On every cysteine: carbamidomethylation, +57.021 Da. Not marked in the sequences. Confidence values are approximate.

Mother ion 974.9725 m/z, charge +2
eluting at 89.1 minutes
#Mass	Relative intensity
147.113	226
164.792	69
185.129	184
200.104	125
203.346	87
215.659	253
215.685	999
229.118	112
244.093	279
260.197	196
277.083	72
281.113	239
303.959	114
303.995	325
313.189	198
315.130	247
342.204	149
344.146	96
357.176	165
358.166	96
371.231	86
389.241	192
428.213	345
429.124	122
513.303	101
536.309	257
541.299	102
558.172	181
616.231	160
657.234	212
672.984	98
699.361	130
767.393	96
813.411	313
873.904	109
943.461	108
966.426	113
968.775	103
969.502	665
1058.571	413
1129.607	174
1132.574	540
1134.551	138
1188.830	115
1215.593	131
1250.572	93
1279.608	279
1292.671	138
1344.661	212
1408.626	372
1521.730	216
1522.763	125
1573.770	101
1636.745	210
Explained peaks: y1 +K at 147.113, y2 +I at 260.197, y3 +E at 389.241, y4 +F at 536.309, y5 +Y at 699.361, y6 +N at 813.411, y8 +GV at 969.502, y9 +Y at 1132.574, y10 +M(+15.99) at 1279.608, y11 +E at 1408.626, y12 +L at 1521.730, y13 +D at 1636.745, b2 +IA at 185.129, b3 +Q at 313.189, b4 +D at 428.213, b5 +L at 541.299, b11 at 1250.572, y3-H2O at 371.231, y14-H2O^2+ at 873.904, a5 at 513.303, AQ internal at 200.104, DL internal at 229.118, QD internal at 244.093, EM(+15.99) internal at 277.083, AQD internal at 315.130, QDL internal at 357.176
Plausible peptides:
1) IAQDLEM(+15.99)YGVNYFEIK - 0.99
Molecular formula: C89H133N19O28S
Calculated mass: 1947.9288 Da
Explained intensity: 53%
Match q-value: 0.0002
Source protein: Radixin (RDX, Q32LP2)
Location: 194-209
Protein's organism: Bos taurus
Stretches of unproven order: I1-A2, G9-V10

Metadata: In terms of species, the sample is from Bos taurus. Testis tissue homogenized, digested with PreOmics iST kit; label-free DDA on Q Exactive HF-X with M-Class UPLC, C18 column, 85 min gradient. Sample conditions: material: testes parenchyma. For digestion, trypsin was used. The fragmentation method was HCD.